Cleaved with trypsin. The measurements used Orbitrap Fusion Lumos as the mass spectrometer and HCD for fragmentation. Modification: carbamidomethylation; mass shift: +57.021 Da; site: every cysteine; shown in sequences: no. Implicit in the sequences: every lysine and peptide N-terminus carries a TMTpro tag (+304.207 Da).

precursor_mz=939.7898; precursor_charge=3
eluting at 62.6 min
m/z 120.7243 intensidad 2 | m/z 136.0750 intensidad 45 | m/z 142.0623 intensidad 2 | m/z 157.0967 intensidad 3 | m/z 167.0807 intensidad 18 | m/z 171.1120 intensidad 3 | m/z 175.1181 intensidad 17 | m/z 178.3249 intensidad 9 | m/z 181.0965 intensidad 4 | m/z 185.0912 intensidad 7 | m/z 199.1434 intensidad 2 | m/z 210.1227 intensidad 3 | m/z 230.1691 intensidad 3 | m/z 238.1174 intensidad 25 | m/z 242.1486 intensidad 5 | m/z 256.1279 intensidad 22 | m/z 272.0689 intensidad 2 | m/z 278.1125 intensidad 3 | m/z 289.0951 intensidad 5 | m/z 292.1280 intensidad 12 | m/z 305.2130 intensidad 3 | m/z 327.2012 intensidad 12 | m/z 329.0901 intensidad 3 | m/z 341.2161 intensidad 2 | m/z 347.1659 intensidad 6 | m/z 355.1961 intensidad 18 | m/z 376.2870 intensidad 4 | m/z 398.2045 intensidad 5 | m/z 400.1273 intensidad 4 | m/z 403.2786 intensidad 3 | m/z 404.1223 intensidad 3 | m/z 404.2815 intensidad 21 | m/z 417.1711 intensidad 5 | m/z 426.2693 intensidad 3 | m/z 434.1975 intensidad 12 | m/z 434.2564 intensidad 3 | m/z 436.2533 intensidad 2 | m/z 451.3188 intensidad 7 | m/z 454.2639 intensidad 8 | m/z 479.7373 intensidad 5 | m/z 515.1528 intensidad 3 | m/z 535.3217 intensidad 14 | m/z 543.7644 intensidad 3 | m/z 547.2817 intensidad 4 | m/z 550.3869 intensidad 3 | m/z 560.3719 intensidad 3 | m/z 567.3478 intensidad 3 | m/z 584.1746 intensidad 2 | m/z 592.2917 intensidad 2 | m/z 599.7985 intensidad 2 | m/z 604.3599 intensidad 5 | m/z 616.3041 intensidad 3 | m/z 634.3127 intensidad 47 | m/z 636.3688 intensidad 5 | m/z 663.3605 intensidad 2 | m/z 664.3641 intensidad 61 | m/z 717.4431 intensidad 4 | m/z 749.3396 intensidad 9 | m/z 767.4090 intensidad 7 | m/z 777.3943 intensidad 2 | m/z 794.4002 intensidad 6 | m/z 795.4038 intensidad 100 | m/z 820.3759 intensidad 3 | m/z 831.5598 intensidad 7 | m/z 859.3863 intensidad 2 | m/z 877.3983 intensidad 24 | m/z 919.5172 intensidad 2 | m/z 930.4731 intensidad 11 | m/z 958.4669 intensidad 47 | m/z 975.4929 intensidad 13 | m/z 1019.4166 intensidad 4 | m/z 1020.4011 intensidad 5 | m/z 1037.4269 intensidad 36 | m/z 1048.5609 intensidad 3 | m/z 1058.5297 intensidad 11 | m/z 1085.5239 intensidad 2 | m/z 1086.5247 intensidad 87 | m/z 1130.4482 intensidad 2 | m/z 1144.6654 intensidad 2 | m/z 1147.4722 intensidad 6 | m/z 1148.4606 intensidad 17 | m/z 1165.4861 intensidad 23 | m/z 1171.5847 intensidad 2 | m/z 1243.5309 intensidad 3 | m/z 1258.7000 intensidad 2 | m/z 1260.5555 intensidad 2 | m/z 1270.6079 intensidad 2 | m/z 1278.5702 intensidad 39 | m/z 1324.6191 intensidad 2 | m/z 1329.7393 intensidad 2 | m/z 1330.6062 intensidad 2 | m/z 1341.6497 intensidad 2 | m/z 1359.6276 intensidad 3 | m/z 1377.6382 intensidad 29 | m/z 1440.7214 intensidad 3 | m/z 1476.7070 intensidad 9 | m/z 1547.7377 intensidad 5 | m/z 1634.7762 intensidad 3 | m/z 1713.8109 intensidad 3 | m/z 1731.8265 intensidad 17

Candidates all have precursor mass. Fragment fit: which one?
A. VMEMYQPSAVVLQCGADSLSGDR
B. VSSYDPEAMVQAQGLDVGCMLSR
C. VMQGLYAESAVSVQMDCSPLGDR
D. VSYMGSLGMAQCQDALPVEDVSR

VMEMYQPSAVVLQCGADSLSGDR, listed as A.

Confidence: confident
Peak annotations: 175.1181 y1 | 347.1659 y3 | 434.1975 y4 | 547.2817 y5 | 634.3127 y6 | 749.3396 y7 | 820.3759 y8 | 877.3983 y9 | 1037.4269 y10 | 1165.4861 y11 | 1278.5702 y12 | 1377.6382 y13 | 1476.7070 y14 | 1547.7377 y15 | 1634.7762 y16 | 1731.8265 y17 | 404.2815 b1 | 535.3217 b2 | 664.3641 b3 | 795.4038 b4 | 958.4669 b5 | 1086.5247 b6 | 1270.6079 b8 | 1341.6497 b9 | 1440.7214 b10 | 417.1711 y4-17 | 616.3041 y6-18 | 859.3863 y9-18 | 1019.4166 y10-18 | 1020.4011 y10-17 | 1147.4722 y11-18 | 1148.4606 y11-17 | 1260.5555 y12-18 | 1359.6276 y13-18 | 1713.8109 y17-18 | 777.3943 b4-18 | 1324.6191 b9-17 | 376.2870 a1 | 636.3688 a3 | 767.4090 a4 | 930.4731 a5 | 1058.5297 a6 | 157.0967 internal PS-28 | 167.0807 internal PS-18 | 171.1120 internal AV | 185.0912 internal PS | 199.1434 internal VV | 238.1174 internal PSA-18 | 242.1486 internal LQ | 256.1279 internal PSA | 289.0951 internal QC | 292.1280 internal YQ | 341.2161 internal VLQ | 355.1961 internal PSAV | 404.1223 internal CGAD | 454.2639 internal PSAVV | 567.3478 internal PSAVVL | 136.0750 imm Y | 305.2130 tag ion